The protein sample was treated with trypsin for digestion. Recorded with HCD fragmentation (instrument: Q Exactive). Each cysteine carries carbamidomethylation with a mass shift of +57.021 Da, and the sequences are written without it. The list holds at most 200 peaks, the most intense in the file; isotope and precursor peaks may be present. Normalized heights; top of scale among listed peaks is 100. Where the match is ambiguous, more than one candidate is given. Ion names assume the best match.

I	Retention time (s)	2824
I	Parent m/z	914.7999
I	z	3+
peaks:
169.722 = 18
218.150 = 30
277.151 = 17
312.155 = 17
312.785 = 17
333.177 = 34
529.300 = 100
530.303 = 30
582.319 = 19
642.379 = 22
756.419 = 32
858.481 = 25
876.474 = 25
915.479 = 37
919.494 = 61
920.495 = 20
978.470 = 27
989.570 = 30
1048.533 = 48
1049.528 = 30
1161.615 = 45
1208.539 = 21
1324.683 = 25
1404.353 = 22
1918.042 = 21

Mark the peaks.
- y2, 218.150
- b2, 277.151
- internal PVD, 312.155
- y3, 333.177
- y5, 529.300
- y5 isotope, 530.303
- y6, 642.379
- y7, 756.419
- b8-H2O, 858.481
- b8, 876.474
- y8, 919.494
- y8 isotope, 920.495
- b9, 989.570
- y9, 1048.533
- y9 isotope, 1049.528
- y10, 1161.615
- y11, 1324.683

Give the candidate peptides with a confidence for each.
LYQTAVTVIGEGGEYLEYNLPVDAK (prob. 99%)

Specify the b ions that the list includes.
b2, b8 and b9.

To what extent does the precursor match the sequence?
Error -0.8 ppm vs. calculated m/z 914.8006.